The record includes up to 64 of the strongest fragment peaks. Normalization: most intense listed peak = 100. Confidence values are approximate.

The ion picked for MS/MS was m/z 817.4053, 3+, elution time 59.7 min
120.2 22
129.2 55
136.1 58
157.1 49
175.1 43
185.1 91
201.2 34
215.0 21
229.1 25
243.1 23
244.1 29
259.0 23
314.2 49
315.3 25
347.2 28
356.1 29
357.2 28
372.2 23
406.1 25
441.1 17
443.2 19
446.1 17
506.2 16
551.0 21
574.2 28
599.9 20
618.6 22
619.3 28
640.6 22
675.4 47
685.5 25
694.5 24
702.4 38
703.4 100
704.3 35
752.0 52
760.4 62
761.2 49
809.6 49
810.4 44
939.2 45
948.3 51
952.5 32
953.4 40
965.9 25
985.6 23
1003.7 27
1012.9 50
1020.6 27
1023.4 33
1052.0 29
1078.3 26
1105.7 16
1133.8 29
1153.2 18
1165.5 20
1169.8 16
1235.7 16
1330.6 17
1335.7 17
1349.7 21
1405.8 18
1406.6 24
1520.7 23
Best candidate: LAELEEFVNGPNNAHIQQVGDR
Reliability: confident
Not ruled out: none
PTMs: none; Theoretical neutral mass: 2449.1986 Da; Explained intensity: 42%; Bonds covered: 13 of 21; Stretches of unproven order: L1-A2, E6-V8, G10-N13, H15-I16, G20-D21
Annotation:
120.2	immonium F
157.1	a2 or y1-H2O
175.1	y1
185.1	b2
314.2	b3
347.2	y3
446.1	y4
574.2	y5
694.5	y13-H2O(2+)
702.4	y6
703.4	y13(2+)
760.4	y14(2+)
809.6	b15-H2O(2+) or y15(2+)
939.2	b17(2+)
948.3	y17(2+)
952.5	y8
1012.9	y18(2+)
1023.4	y9
1133.8	y20(2+)
1405.8	y13

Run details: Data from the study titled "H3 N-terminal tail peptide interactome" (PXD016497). Organism of origin: Xenopus laevis. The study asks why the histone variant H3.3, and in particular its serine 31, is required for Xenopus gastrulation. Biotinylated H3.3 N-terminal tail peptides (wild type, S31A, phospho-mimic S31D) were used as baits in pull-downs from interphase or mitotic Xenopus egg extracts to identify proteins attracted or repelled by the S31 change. The protease here was trypsin. The instrument in this experiment was Orbitrap Fusion; ions were fragmented by HCD. MS2 resolution: low (0.5 m/z tolerance).